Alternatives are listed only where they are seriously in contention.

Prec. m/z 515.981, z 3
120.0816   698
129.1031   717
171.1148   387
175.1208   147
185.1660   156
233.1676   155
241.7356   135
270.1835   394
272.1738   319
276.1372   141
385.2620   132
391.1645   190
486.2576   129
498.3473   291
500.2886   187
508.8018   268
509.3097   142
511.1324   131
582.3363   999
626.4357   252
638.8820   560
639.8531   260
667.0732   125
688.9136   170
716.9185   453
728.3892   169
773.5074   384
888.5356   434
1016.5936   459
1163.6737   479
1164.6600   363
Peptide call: IGVIFQDFKLLPR
ID confidence: 0.99
Mods: none | Matched intensity: 73% | Bond coverage: 12 of 12 | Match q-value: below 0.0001 | From protein: Cell division ATP-binding protein FtsE (ftsE, A0A8S0WDZ0) | Residues: 81-93 | Neutral mass: 1544.921 Da | Stretches of unproven order: none
Fragment assignments: immonium F = 120.0816, b2+ = 171.1148, y1+ = 175.1208, b3+ = 270.1835, y2+ = 272.1738, internal FQ = 276.1372, y3+ = 385.2620, internal FQD = 391.1645, y4+ = 498.3473, y8-NH3++ = 500.2886, y8++ = 508.8018, y9++ = 582.3363, y5+ = 626.4357, y10++ = 638.8820, y12++ = 716.9185, y6+ = 773.5074, y7+ = 888.5356, y8+ = 1016.5936, y9+ = 1163.6737

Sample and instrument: Taxonomy: Acididesulfobacillus acetoxydans. Proteins were proteolysed with trypsin. Mass spectrometer: Orbitrap Exploris 480. Fragmentation method: HCD.